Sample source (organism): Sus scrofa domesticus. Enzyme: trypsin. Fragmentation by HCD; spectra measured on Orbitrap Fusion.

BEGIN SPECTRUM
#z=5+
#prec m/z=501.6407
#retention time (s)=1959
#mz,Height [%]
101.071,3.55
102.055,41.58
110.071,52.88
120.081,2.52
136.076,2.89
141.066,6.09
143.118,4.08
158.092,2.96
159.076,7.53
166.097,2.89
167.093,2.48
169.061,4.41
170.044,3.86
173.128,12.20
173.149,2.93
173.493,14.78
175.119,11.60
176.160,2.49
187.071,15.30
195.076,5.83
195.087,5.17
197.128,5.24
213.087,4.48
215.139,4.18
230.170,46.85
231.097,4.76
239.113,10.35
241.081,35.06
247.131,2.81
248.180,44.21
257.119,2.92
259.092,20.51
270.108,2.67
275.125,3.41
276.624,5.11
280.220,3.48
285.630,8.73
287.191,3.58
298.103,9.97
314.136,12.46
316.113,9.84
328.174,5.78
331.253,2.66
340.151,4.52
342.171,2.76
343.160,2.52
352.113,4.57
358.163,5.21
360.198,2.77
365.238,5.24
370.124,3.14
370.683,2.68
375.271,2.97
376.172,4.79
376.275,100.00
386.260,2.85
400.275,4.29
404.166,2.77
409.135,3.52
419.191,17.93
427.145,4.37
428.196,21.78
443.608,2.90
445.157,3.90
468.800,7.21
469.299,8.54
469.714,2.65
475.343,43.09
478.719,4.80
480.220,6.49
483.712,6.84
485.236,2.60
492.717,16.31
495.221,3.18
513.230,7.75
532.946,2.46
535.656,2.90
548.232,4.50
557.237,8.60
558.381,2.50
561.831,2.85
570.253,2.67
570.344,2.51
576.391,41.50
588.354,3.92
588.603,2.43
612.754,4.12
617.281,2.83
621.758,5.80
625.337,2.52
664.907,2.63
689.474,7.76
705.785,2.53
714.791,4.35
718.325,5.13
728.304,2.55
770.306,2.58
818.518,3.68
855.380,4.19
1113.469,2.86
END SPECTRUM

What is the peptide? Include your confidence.
HTHHGLGDEEEEGEEEITVK(+229.16), 99%

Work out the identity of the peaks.
ion	m/z
Imm-E	102.06
Imm-H	110.07
int EG-CO	159.08
int HG-CO	167.09
int EG-H2O	169.06
int EG	187.07
int HG	195.09
int IT-H2O	197.13
int IT	215.14
cleaved tag	230.17
int EE-CO	231.10
b2+	239.11
int EE-H2O	241.08
int HH-CO	247.13
b4++	257.12
int EE	259.09
int HH	275.13
b5-H2O++	276.62
b5++	285.63
int EEG-H2O	298.10
int EEG	316.11
b6++	342.17
int GLGD	343.16
b3-H2O+	358.16
b7++	370.68
b3+	376.17
y1+	376.28
b8-H2O++	419.19
b8++	428.20
int EEEG	445.16
y2+	475.34
b9-H2O++	483.71
a4+	485.24
b9++	492.72
b4-H2O+	495.22
b4+	513.23
b10-H2O++	548.23
b10++	557.24
y3-H2O+	558.38
b5+	570.25
y3+	576.39
b11-H2O++	612.75
b11++	621.76
y4+	689.47
b13-H2O++	705.79
b13++	714.79
b14-H2O++	770.31
y5+	818.52
b8+	855.38
b10+	1113.47

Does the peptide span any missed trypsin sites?
The peptide contains none.

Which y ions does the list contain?
y1, y2, y3, y4 and y5.